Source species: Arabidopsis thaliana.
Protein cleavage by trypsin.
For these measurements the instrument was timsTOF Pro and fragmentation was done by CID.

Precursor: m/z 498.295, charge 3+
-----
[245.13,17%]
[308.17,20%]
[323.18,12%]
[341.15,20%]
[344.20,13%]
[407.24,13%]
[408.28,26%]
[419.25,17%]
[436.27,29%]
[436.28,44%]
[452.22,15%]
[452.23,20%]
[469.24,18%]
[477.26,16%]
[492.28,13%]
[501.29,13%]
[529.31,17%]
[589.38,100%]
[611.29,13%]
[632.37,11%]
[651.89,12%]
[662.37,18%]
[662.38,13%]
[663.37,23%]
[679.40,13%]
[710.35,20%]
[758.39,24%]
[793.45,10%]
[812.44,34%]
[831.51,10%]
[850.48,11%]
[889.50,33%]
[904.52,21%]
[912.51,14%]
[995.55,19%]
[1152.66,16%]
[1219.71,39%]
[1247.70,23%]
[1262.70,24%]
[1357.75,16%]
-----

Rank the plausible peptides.
KGHLPENKPFVVK
Assignment confidence: 0.95

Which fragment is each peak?
int(GHL) 308.17
b3 323.18
int(PEN) 341.15
int(PFV) 344.20
a4 408.28
b4-NH3 419.25
b4 436.27
int(PENK) 469.24
b9-H2O++ 492.28
b9++ 501.29
y9++ 529.31
y5 589.38
b6 662.37
b7-H2O 758.39
y7 831.51
b8 904.52
y10-H2O 1152.66
b11 1247.70

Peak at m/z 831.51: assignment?
Ion: y7. m/z: 831.51. Corresponds to the last 7 residues (NKPFVVK), charge 1+.

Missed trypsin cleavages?
1, after K1.

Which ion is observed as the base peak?
Assignment for m/z 589.38: y5, i.e. the last 5 residues (PFVVK), charge 1+.